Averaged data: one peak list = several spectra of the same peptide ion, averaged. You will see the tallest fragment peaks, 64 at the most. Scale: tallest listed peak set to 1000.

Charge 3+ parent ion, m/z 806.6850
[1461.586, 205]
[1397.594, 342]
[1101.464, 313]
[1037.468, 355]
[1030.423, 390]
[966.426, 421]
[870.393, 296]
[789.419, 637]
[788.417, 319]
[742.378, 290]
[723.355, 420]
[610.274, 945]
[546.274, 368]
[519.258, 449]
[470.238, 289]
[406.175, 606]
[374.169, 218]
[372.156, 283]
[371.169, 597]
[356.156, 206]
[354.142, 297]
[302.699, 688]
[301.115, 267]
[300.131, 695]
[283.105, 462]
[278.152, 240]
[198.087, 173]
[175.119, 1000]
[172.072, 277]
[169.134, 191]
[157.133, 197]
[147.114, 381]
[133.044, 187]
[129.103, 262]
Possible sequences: {"NGQAVGTN[+0.9840]TIGSSEAC[+57.0215]M[+15.9949]LGGM[+15.9949]AMK": "90%", "NGQAVGTN[+0.9840]TIGSSEAC[+57.0215]M[+15.9949]LGGMAM[+15.9949]K": "5%"}
The doubt is over which residue is modified.
Modifications: deamidation on N8, carbamidomethylation on C16, oxidation on M17 and oxidation on M21 | Explained intensity: 58%
Peak identities for the leading candidate: 147.114 y1, 278.152 y2, 610.274 y6, 723.355 y7, 870.393 y8, 1030.423 y9, 1101.464 y10, 1461.586 y14, 172.072 b2, 300.131 b3, 371.169 b4, 470.238 b5, 129.103 y1-H2O, 546.274 y6-CH4SO, 966.426 y9-CH4SO, 1037.468 y10-CH4SO, 1397.594 y14-CH4SO, 283.105 b3-NH3, 354.142 b4-NH3, 133.044 immonium C(cam)

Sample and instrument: The sample originates from Escherichia coli. The spectra were recorded with HCD fragmentation.